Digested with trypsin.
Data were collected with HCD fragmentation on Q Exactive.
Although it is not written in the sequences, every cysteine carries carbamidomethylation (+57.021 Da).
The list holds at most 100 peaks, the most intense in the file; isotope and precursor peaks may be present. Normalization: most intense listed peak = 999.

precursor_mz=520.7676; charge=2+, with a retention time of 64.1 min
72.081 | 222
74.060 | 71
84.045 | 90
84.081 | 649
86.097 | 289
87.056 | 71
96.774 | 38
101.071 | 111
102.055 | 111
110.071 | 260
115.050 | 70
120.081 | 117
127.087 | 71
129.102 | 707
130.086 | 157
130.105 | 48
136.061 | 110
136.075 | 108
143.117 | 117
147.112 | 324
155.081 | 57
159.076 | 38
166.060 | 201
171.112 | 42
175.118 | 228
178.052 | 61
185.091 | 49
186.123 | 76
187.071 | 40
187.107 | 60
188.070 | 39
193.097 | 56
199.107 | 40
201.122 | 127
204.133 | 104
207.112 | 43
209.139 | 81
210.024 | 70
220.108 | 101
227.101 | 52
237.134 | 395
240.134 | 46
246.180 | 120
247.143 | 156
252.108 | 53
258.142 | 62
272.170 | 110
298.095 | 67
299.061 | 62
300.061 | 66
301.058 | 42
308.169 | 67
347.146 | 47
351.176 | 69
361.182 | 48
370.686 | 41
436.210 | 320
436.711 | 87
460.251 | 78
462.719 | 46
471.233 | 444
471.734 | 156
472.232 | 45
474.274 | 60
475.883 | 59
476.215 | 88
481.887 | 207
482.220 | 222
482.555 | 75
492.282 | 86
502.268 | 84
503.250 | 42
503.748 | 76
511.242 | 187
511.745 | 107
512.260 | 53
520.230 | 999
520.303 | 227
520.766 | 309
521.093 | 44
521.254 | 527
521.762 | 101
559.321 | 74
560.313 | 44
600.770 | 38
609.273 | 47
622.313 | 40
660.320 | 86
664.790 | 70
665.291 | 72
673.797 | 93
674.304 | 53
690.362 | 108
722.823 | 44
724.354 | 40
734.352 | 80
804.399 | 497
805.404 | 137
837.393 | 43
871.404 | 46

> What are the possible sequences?
VHNMVVGER
P(correct): 99%

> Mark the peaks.
72.081 (immonium V); 84.045 (immonium E-H2O); 87.056 (immonium N); 102.055 (immonium E); 110.071 (immonium H); 175.118 (y1+); 209.139 (a2+); 237.134 (b2+); 351.176 (b3+); 361.182 (y3+); 460.251 (y4+); 462.719 (y8-NH3++); 471.233 (y8++); 471.734 (y8++ 13C); 472.232 (y8++ 13C2); 482.220 (b4+); 512.260 (prec-NH3++); 520.766 (prec++); 559.321 (y5+); 690.362 (y6+); 804.399 (y7+); 805.404 (y7+ 13C)

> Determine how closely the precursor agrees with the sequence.
The calculated m/z is 520.7689, so the error is -2.5 ppm.

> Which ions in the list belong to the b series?
b2, b3 and b4.